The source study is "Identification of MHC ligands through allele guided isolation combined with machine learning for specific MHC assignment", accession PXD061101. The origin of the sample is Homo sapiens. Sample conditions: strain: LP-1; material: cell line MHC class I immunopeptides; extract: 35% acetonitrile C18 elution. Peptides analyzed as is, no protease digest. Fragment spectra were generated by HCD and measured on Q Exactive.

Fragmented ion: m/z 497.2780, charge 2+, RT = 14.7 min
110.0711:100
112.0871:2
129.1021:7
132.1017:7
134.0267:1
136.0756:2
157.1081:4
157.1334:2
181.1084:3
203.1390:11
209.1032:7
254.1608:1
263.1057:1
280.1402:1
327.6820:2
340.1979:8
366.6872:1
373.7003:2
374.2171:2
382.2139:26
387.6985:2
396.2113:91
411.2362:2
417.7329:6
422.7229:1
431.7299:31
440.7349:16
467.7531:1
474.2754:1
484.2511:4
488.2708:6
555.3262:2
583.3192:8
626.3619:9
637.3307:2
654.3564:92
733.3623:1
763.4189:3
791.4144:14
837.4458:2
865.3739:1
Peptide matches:
1. RPTEVAHAL [99%]
Modifications: none
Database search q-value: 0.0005
Source protein: SCAN domain-containing protein 3 (SCAND3, Q6R2W3)
Protein's organism: Homo sapiens
Explained peaks: 110.0711: imm. H | 112.0871: imm. R-NH3 | 132.1017: y1 | 181.1084: AH-CO internal | 203.1390: y2 | 209.1032: AH internal | 254.1608: b2 | 280.1402: AHA internal | 327.6820: b6++ | 340.1979: y3 | 387.6985: b7-NH3++ | 396.2113: b7++ | 411.2362: y4 | 422.7229: b8-H2O++ | 431.7299: b8++ | 484.2511: b4 | 488.2708: p-H2O++ | 555.3262: a5 | 583.3192: b5 | 626.3619: a6 | 637.3307: b6-NH3 | 654.3564: b6 | 763.4189: a7 | 791.4144: b7 | 837.4458: y8